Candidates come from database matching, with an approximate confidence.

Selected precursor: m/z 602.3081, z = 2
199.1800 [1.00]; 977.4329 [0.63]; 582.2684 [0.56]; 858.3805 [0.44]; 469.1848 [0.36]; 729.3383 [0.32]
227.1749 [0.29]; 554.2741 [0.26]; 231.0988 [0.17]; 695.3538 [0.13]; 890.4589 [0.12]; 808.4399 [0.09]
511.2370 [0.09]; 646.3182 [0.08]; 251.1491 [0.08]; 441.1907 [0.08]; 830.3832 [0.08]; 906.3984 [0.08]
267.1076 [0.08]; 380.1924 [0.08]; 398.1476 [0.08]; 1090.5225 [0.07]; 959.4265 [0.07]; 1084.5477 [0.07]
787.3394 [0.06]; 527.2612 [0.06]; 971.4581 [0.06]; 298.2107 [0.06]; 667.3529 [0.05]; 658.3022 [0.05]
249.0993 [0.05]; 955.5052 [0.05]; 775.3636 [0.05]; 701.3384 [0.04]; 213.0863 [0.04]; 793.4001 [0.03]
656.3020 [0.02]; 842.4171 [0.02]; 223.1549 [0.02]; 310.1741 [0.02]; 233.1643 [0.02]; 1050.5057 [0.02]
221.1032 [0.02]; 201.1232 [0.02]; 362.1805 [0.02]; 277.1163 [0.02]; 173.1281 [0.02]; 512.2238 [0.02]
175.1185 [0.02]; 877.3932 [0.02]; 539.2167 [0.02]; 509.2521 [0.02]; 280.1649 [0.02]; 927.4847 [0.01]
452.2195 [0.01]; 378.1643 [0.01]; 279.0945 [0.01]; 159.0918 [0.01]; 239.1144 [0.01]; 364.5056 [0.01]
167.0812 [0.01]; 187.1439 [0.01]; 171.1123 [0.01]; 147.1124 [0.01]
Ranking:
1) LIAMEHLFET	0.99
Mods: none
Chemical formula: C55H86N12O16S
Theoretical neutral mass: 1202.6005 Da
Precursor mass error: +0.9 ppm
Intensity explained: 58%
Cleavages seen: 9 of 9
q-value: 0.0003
Measured neutral mass: 1202.602 Da
Cleavage: one end was not made by the enzyme
Stretches of unproven order: none
Labelled peaks: a2 199.1800 | internal-HL-CO 223.1549 | b2 227.1749 | y2-H2O 231.0988 | internal-EH-CO 239.1144 | internal-EH-H2O 249.0993 | internal-HL 251.1491 | internal-EH 267.1076 | internal-FE 277.1163 | b3 298.2107 | internal-EHL-H2O 362.1805 | y3-H2O 378.1643 | internal-EHL 380.1924 | internal-MEH 398.1476 | internal-AMEH 469.1848 | internal-EHLF 527.2612 | y5 646.3182 | b6 695.3538 | y6 775.3636 | b7 808.4399 | y7 906.3984 | b8 955.5052 | y8-H2O 959.4265 | y8 977.4329 | b9 1084.5477 | y9 1090.5225

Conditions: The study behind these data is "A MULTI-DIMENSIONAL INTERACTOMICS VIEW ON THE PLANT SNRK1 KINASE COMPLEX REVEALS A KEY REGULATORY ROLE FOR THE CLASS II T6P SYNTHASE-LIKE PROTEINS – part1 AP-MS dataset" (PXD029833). The sample comes from Arabidopsis thaliana. Proteins were proteolysed with trypsin.